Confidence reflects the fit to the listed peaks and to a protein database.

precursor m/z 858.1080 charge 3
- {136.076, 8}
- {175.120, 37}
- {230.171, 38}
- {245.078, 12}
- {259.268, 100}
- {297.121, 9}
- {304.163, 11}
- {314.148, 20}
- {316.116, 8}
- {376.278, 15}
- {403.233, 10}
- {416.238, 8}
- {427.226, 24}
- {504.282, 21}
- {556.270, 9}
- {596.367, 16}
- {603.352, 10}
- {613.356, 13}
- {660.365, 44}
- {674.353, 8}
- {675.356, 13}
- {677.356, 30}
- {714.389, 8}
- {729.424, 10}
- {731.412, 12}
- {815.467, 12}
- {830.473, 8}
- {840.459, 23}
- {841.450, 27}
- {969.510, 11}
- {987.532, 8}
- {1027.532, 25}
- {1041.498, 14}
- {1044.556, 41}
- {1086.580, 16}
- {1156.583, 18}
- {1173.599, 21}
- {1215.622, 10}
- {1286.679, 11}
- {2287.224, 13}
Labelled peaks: 175.120 is y1 | 230.171 is cleaved tag | 245.078 is internal-DE | 304.163 is y2 | 314.148 is internal-GQQ | 316.116 is internal-DEA | 403.233 is y3 | 427.226 is internal-PTLD | 504.282 is y4 | 556.270 is internal-PTLDE | 603.352 is y5 | 660.365 is b3 | 714.389 is y6-NH3 | 731.412 is y6 | 840.459 is b5-H2O | 841.450 is b5-NH3 | 969.510 is y8-H2O | 987.532 is y8 | 1027.532 is y9-NH3 | 1044.556 is y9 | 1086.580 is b7 | 1156.583 is y10-NH3 | 1173.599 is y10 | 1215.622 is b8 | 1286.679 is y11
Shortlist: {"(tmt)-MK(ac)EPTLDEALEGQQQVTVER": "fairly high, 90%"}
Modifications: a TMT 6/10/11-plex tag on the N-terminus and acetylation on K2; Chemical formula: C106[13C]4H183N28[15N]O39S; Intensity explained: 63%; Bond coverage: 13 of 19; Source protein: DEAD-box ATP-dependent RNA helicase CshA (cshA, P96614); Location: 367-386; Protein's organism: Bacillus subtilis; Stretches of unproven order: M1-E3, P4-D7

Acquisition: Species of origin: Bacillus subtilis PY79. Conditions of this sample: strain: PY79; material: mature spores; extract: high pH reversed-phase peptide fraction; fraction: 1. The proteins were cleaved with trypsin. Acquisition was done on Orbitrap Fusion.